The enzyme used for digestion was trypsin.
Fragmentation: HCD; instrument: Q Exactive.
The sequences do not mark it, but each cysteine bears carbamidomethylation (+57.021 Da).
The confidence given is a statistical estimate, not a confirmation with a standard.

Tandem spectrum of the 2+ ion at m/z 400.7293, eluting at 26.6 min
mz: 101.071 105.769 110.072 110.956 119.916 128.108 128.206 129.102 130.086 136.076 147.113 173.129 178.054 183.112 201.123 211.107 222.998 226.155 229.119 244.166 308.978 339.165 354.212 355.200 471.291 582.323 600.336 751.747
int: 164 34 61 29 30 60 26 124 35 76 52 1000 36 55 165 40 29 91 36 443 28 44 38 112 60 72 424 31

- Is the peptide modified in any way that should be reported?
  No, there is none to report.

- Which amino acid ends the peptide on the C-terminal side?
  Residue: lysine (K).

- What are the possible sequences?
  1. TVEVQPK, probability 0.90

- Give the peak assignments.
  - 147.113: y1+
- 244.166: y2+
- 471.291: y4+
- 600.336: y5+
- 201.123: b2+
- 129.102: y1-H2O+
- 130.086: y1-NH3+
- 226.155: y2-H2O+
- 354.212: y3-H2O+
- 355.200: y3-NH3+
- 582.323: y5-H2O+
- 183.112: b2-H2O+
- 173.129: a2+
- 211.107: VE-H2O internal
- 229.119: VE internal
- 101.071: immonium Q

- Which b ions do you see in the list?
  b2.

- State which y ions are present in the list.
  y1, y2, y4 and y5.

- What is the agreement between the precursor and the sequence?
  The calculated m/z is 400.7293, so the error is +0.1 ppm.